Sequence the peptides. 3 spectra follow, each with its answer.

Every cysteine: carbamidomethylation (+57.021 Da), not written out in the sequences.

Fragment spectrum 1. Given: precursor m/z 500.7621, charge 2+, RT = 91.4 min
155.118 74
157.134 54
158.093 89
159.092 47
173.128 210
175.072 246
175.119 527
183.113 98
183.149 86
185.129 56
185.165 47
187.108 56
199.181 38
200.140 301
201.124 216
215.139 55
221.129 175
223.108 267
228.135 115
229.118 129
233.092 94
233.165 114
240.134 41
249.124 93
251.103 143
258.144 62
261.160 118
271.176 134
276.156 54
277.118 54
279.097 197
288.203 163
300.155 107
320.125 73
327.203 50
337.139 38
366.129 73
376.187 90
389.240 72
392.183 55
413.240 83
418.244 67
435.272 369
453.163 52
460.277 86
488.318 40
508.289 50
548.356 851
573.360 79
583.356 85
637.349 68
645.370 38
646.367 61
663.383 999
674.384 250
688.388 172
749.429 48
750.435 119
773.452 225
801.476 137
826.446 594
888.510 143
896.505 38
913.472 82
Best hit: SSYDLFLR
Confidence in the match: confident, 99%
Next best: nothing close
Assignments:
y1-NH3: 158.093
b2: 175.072
y1: 175.119
internal DL-CO: 201.124
internal SY-CO: 223.108
internal DL: 229.118
internal SY-H2O: 233.092
internal LF-CO: 233.165
internal SY: 251.103
internal LF: 261.160
y2-NH3: 271.176
internal YD: 279.097
y2: 288.203
b3-H2O: 320.125
internal SYD: 366.129
internal DLF: 376.187
internal YDL: 392.183
y3-NH3: 418.244
y3: 435.272
b4: 453.163
y4: 548.356
y5-H2O: 645.370
y5: 663.383
y6: 826.446
y7: 913.472

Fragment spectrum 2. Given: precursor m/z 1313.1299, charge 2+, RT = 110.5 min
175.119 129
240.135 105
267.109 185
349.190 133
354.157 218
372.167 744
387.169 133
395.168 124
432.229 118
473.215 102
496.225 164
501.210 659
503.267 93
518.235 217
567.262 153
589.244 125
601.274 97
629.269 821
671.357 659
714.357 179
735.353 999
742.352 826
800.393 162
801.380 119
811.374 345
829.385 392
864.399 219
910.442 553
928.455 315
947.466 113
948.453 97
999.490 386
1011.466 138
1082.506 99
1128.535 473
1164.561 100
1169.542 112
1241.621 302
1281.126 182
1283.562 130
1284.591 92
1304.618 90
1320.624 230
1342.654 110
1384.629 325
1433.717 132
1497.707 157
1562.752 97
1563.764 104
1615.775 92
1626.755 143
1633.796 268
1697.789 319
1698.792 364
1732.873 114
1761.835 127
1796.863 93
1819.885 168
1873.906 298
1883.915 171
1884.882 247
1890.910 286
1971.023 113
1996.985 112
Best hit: AYHEQLSVAEITNSAFEPASMMAK
Confidence in the match: confident, 99%
Next best: nothing close
Assignments:
internal HE: 267.109
y3: 349.190
b3-H2O: 354.157
b3: 372.167
internal PASM: 387.169
internal HEQ: 395.168
a4: 473.215
b4: 501.210
y5: 567.262
a5: 601.274
b5: 629.269
a6: 714.357
y7: 735.353
b6: 742.352
b7-H2O: 811.374
b7: 829.385
y8: 864.399
b8-H2O: 910.442
b8: 928.455
b9: 999.490
y9: 1011.466
y10: 1082.506
b10: 1128.535
y11: 1169.542
b11: 1241.621
y12: 1283.562
p-NH3 2+: 1304.618
b12: 1342.654
y13: 1384.629
y14: 1497.707
y15: 1626.755
y16: 1697.789
y16 13C: 1698.792
b16: 1761.835
y17: 1796.863
y18: 1883.915
b17: 1890.910
y19: 1996.985

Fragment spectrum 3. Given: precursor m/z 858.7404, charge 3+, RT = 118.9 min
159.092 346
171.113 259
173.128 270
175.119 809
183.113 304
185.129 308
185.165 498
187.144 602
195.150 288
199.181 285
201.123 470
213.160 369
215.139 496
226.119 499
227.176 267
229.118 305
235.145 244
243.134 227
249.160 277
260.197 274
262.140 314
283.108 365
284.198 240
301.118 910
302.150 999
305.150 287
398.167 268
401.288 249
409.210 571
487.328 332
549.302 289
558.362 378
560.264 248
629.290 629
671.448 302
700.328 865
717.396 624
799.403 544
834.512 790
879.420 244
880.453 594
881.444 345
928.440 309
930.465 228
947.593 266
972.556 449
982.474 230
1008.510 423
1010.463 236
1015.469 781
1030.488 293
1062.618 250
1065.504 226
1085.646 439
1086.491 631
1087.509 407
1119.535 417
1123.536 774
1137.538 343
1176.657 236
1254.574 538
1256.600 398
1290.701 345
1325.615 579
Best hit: YGVEAASTANTALAMDQYSNDLLR
Confidence in the match: probable, 90%
Next best: nothing close
Assignments:
y1: 175.119
b3-H2O: 302.150
y3: 401.288
y6: 717.396
y7: 880.453
y8: 1008.510
y21-NH3 2+: 1119.535
y9: 1123.536
y10: 1254.574
y11: 1325.615

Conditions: Proteolytic enzyme: trypsin. The peptides were measured on Q Exactive.